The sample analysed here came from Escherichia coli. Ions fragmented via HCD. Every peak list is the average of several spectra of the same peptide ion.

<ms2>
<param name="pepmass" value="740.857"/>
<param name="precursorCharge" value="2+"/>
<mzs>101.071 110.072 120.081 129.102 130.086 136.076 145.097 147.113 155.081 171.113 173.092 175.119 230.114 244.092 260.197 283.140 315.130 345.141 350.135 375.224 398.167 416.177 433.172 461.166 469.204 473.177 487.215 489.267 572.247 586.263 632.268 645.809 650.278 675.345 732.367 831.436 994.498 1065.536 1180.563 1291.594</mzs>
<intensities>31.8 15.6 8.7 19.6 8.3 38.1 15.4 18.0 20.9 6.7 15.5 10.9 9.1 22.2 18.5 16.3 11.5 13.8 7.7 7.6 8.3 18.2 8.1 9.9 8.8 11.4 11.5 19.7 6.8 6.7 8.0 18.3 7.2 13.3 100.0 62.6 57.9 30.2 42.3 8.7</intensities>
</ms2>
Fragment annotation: y1 at 147.11, y2 at 260.20, y3 at 375.22, y4 at 489.27, y5 at 675.35, y6 at 732.37, y7 at 831.44, y8 at 994.50, y9 at 1065.54, y10 at 1180.56, b2 at 173.09, b4 at 416.18, b5 at 487.22, b6 at 650.28, y1-H2O at 129.10, y1-NH3 at 130.09, y11-NH3 at 1291.59, y11-H2O++ at 645.81, b2-H2O at 155.08, b3-H2O at 283.14, b4-H2O at 398.17, b5-H2O at 469.20, b6-H2O at 632.27, a2 at 145.10, internal TQ at 230.11, internal QD at 244.09, internal QDA at 315.13, internal TQD at 345.14, internal DAY at 350.14, internal GWND at 473.18, imm(Q) at 101.07, imm(Y) at 136.08
Rank 1: ATQDAYVGWNDIK, 99%
Mods: none | Elemental formula: C66H97N17O22 | Calculated mass: 1479.6994 Da | Order taken from the database: A1-T2